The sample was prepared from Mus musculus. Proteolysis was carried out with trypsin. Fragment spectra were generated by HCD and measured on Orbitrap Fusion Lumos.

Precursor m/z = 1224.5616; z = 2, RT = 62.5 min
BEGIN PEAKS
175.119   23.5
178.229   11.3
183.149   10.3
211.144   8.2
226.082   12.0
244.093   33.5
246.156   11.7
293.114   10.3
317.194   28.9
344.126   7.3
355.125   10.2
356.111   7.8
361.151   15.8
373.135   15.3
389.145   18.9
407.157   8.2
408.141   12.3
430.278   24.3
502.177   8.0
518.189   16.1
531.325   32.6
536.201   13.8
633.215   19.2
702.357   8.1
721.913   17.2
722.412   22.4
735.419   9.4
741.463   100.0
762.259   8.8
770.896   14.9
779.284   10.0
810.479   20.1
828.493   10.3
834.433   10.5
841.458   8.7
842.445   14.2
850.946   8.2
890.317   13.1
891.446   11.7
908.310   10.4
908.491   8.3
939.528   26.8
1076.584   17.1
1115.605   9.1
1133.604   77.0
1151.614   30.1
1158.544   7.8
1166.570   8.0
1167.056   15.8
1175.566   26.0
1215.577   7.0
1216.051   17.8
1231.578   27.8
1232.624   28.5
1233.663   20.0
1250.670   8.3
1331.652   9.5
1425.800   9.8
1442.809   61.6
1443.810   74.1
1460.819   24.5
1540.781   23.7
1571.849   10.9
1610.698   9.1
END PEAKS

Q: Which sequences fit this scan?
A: ENYEDQEPLVGHES(+79.97)PITLAAR
Posterior probability: 99%
Could also be: -

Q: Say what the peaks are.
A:
y1	175.12
internal PL-CO	183.15
internal PL	211.14
b2-H2O	226.08
b2	244.09
y2	246.16
internal YE	293.11
y3	317.19
internal EDQ-H2O	355.13
internal EDQ	373.14
b3-H2O	389.15
b3	407.16
internal YED	408.14
y4	430.28
internal EDQE	502.18
b4-H2O	518.19
y5	531.33
b4	536.20
b5-H2O	633.22
y14-H3PO4++	721.91
y14-H3PO4++ 13C	722.41
y7	741.46
b6-NH3	762.26
y14++	770.90
b6	779.28
y8-H3PO4	810.48
b7-H2O	890.32
y9-H3PO4	939.53
y10-H3PO4	1076.58
y11-H3PO4	1133.60
precursor-H3PO4++	1175.57
precursor-NH3++	1216.05
y11	1231.58
y14-H3PO4	1442.81
y14-H3PO4 13C	1443.81
y14	1540.78
y15-H3PO4	1571.85

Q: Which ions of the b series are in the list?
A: b2, b3, b4 and b6.

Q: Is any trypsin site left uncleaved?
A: Zero.